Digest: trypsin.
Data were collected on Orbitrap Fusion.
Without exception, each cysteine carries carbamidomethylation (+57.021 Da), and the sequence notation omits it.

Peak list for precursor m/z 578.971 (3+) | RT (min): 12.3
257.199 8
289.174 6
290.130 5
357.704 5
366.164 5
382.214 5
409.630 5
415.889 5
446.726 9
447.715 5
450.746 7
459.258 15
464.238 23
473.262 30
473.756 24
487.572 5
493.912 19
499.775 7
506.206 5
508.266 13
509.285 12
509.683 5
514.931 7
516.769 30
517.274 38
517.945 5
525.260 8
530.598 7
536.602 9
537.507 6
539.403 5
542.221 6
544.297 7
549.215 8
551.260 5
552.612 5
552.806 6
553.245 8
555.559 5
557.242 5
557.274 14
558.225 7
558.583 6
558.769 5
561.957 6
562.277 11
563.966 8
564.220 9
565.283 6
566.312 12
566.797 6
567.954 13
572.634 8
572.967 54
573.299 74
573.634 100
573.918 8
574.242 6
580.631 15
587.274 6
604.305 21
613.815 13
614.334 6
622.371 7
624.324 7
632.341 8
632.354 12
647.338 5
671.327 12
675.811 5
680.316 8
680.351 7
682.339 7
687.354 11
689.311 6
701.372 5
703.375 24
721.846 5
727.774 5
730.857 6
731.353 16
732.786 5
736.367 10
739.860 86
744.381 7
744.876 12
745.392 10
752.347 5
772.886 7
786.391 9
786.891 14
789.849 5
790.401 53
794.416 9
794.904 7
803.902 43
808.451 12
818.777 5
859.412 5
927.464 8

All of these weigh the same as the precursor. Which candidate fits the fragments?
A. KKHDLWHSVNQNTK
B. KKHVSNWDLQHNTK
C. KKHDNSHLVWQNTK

Final answer: A, KKHDLWHSVNQNTK.

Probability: 99%
Peak annotations:
257.199 b2
464.238 y8++
473.262 b7++
508.266 b8-NH3++
509.285 b4
516.769 b8++
517.274 b8++ iso1
557.274 y9++
566.312 b9++
572.967 precursor-H2O+++
573.299 precursor-NH3+++
573.634 precursor-NH3+++ iso1
587.274 y5-NH3
604.305 y5
613.815 y10++
614.334 b10-H2O++
622.371 b5
671.327 y11++
687.354 b11++
703.375 y6
730.857 y12-H2O++
731.353 y12-NH3++
739.860 y12++
744.381 b12++
744.876 b12++ iso1
786.391 b13-NH3++
786.891 b13-NH3++ iso1
790.401 y7
794.904 b13++
803.902 y13++
808.451 b6
927.464 y8